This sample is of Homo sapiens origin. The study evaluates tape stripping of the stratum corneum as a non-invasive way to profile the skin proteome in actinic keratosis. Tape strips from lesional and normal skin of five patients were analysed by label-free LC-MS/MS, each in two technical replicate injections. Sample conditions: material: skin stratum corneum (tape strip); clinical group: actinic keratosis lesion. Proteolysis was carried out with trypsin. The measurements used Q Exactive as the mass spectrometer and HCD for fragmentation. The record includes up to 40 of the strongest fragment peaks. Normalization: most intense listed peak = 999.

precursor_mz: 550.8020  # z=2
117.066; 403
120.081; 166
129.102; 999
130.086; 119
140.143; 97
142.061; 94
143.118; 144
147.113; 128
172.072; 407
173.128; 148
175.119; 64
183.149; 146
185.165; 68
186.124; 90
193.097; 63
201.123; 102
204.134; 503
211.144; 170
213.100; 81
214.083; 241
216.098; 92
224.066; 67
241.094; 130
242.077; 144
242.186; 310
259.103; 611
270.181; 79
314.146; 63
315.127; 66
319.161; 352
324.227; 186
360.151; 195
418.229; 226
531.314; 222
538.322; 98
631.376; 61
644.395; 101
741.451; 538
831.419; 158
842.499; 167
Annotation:
| m/z | ion |
|---|---|
| 147.113 | y1 +K |
| 204.134 | y2 +G |
| 319.161 | y3 +D |
| 418.229 | y4 +V |
| 531.314 | y5 +L |
| 644.395 | y6 +I |
| 741.451 | y7 +P |
| 842.499 | y8 +T |
| 259.103 | b2 +[Carbamidomethyl]-SN |
| 360.151 | b3 +T |
| 129.102 | y1-H2O |
| 130.086 | y1-NH3 |
| 186.124 | y2-H2O |
| 241.094 | b2-H2O |
| 242.077 | b2-NH3 |
| 117.066 | a1 |
| 183.149 | int PI-CO |
| 211.144 | int PI |
| 216.098 | int NT |
| 324.227 | int PIL |
| 538.322 | int PILVD |
Suggested sequence: [Carbamidomethyl]-SNTPILVDGK, probability 0.65
Precursor neutral mass: 1099.589 Da